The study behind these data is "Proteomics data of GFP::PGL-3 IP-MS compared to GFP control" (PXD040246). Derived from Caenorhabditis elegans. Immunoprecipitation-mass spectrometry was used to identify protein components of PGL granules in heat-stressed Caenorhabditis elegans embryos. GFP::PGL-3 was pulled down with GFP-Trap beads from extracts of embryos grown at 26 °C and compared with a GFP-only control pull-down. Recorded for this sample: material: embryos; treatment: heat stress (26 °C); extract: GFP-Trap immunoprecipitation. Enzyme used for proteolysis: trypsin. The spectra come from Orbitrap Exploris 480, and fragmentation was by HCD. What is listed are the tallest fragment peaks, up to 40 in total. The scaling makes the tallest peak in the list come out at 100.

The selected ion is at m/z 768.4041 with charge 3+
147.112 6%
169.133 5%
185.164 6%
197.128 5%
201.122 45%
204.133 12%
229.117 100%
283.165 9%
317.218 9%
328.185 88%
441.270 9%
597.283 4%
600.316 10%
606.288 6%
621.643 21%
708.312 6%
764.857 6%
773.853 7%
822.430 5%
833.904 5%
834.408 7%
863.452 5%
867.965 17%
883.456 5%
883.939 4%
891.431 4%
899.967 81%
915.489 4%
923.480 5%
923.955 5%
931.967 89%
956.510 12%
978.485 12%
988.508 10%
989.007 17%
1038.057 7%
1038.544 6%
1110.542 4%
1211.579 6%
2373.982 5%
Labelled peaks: [(147.112, "y1+"), (204.133, "y2+"), (317.218, "y3+"), (822.430, "y8+"), (833.904, "y15++"), (931.967, "y17++"), (988.508, "y18++"), (229.117, "b2+"), (328.185, "b3+"), (441.270, "b4+"), (899.967, "y17-CH4SO++"), (956.510, "y18-CH4SO++"), (201.122, "a2+"), (169.133, "int PV-CO"), (197.128, "int PV"), (834.408, "y15++ isotope"), (989.007, "y18++ isotope")]
Suggested sequence: DLVIPVTM(ox)RPEVDSM(ox)ASLLGK
Confidence: fairly high
Not ruled out: none
Theoretical neutral mass: 2302.1913 Da; Mass error: -0.3 ppm; Explained intensity: 75%; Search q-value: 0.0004; Source protein: Histone RNA hairpin-binding protein (cdl-1, Q09599); Protein positions: 313-333; Taxon: Caenorhabditis elegans; Stretches of unproven order: D1-L2, P5-V6, T7-D13, S14-L18